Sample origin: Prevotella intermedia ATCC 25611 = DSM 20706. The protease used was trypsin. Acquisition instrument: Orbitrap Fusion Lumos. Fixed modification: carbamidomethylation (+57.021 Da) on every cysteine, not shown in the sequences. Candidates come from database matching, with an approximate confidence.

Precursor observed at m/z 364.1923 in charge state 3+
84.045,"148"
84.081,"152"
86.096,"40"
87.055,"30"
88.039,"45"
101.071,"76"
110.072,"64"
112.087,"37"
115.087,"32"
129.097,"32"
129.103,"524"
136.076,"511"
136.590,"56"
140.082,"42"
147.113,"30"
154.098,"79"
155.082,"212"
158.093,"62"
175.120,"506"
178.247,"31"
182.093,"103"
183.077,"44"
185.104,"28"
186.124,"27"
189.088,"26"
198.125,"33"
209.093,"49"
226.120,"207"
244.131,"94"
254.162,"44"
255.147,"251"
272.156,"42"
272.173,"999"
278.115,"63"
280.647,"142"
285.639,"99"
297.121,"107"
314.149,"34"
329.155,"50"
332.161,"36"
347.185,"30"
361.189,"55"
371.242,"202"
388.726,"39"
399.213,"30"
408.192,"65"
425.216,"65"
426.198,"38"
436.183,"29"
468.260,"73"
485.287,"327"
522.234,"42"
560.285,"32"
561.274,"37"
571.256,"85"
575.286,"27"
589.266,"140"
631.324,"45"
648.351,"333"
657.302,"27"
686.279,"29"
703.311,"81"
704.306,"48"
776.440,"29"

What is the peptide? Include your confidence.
{"QADKYNVPR": "near certain"}

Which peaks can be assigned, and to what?
y1	175.120
y2	272.173
y2^2	136.590
y3	371.242
y3^2	186.124
y4	485.287
y5	648.351
y6	776.440
y6^2	388.726
y1-NH3	158.093
y2-H2O	254.162
y2-NH3	255.147
y4-NH3	468.260
y5-NH3	631.324
b2-H2O	182.093
b2-NH3	183.077
b3-H2O	297.121
b4-H2O	425.216
b4-NH3	426.198
b5-NH3	589.266
b6-NH3	703.311
a1	101.071
int DK	244.131
int YN	278.115
imm Q-NH3	84.045
imm K-NH3	84.081
imm N	87.055
imm D	88.039
imm R-NH3	112.087
imm Y	136.076

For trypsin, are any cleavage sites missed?
1 missed: after K4.

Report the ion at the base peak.
Ion: y2. m/z: 272.173. Corresponds to the last 2 residues (PR), charge 1+.

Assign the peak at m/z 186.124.
The annotation at m/z 186.124 is y3^2, which stands for the last 3 residues (VPR), charge 2+.